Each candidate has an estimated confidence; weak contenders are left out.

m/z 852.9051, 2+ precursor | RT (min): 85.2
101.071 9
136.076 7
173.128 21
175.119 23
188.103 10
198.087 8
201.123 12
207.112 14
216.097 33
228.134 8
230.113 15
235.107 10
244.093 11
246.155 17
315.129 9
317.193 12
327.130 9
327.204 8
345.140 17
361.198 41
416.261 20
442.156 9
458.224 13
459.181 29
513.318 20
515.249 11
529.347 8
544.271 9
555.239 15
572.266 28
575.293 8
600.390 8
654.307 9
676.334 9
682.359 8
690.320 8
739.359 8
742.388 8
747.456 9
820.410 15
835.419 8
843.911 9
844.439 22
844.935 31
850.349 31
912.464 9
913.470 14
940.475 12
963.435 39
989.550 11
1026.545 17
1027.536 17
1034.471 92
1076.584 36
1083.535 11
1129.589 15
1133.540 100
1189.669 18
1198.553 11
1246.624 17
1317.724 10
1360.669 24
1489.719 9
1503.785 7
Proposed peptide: NTENIVALC(cam)DVDWR
Conf.: 99%
Modified residues: carbamidomethylation on C9
Molecular formula: C72H113N21O25S
Theoretical neutral mass: 1703.7937 Da
Precursor mass error: +1.1 ppm
Intensity explained: 55%
Cleavages seen: 11 of 13
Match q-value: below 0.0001
Precursor neutral mass: 1703.796 Da
Order taken from the database: N1-T2, V11-D12
Annotation:
| m/z | ion |
|---|---|
| 175.12 | y1 |
| 361.20 | y2 |
| 575.29 | y4 |
| 690.32 | y5 |
| 850.35 | y6 |
| 963.44 | y7 |
| 1034.47 | y8 |
| 1133.54 | y9 |
| 1246.62 | y10 |
| 1360.67 | y11 |
| 1489.72 | y12 |
| 216.10 | b2 |
| 345.14 | b3 |
| 459.18 | b4 |
| 572.27 | b5 |
| 198.09 | b2-18 |
| 327.13 | b3-18 |
| 442.16 | b4-17 |
| 555.24 | b5-17 |
| 654.31 | b6-17 |
| 188.10 | a2 |
| 544.27 | a5 |
| 228.13 | int. NI |
| 244.09 | int. EN |
| 327.20 | int. NIV |
| 458.22 | int. TENI |
Apparently also in the isolation window: TVGEQLSNQFAIGLAR, charge 2, m/z 852.46; its peaks: b2 201.12, y2 246.16, y4 416.26, b5 515.25, y5 529.35, y9 989.55, y10 1076.58, y11 1189.67, y12 1317.72, y14 1503.79

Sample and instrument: The study asks how gut Bacteroides and Parabacteroides hosts adapt to persistent phage infection (crAss-like and other phages), allowing phage and host to coexist. Four phage-host pairs were serially co-cultured with phage, or without phage as controls, for 5 days in FAB medium, with 4 biological replicates each. Cell pellets and culture supernatants were collected at mid-log phase on day 5 for proteomics. The proteins underwent trypsin digestion. The mass spectrometer used was Orbitrap Exploris 480, with HCD as the fragmentation method.